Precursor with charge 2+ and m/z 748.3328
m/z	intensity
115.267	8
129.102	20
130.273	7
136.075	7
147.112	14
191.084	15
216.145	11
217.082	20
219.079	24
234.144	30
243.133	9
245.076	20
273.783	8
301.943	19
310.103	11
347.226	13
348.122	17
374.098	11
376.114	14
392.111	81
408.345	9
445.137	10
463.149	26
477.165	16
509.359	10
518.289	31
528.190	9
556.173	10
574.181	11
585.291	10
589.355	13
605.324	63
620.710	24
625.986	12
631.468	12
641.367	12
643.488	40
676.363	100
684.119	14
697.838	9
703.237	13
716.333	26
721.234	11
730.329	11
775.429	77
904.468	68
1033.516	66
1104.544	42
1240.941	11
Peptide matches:
1) DEM[Oxidation]AEEVASGNLSK | very high, 99%
Formula: C59H98N16O27S
Calculated mass: 1494.6508 Da
Mass error: +0.2 ppm
Share of listed intensity explained: 73%
Bonds covered: 11 of 13
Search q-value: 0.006
Precursor neutral mass: 1494.651 Da
Fragment ions: 147.112 y1, 234.144 y2, 347.226 y3, 518.289 y5, 605.324 y6, 676.363 y7, 775.429 y8, 904.468 y9, 1033.516 y10, 1104.544 y11, 245.076 b2, 392.111 b3, 463.149 b4, 721.234 b6, 129.102 y1-H2O, 374.098 b3-H2O, 445.137 b4-H2O, 528.190 b5-CH4SO, 574.181 b5-H2O, 217.082 a2, 716.333 p-CH4SO²⁺, 191.084 int M[Oxidation]A-CO, 219.079 int M[Oxidation]A, 348.122 int EM[Oxidation]A, 477.165 int EM[Oxidation]AE

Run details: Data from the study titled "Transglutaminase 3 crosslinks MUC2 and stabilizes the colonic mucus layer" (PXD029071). Derived from Mus musculus. Colonic mucus scraped, reduced, separated by composite agarose-PAGE, Alcian Blue stained; MUC2 bands excised, reduced/alkylated, in-gel digested with trypsin then AspN, C18 stage-tip desalted; LC-MS/MS on Q Exactive HF. Conditions of this sample: strain: C57BL/6N; material: colonic mucus, MUC2 gel band; genotype: wild type. The sample was digested using trypsin. The experiment used Q Exactive HF as its mass spectrometer.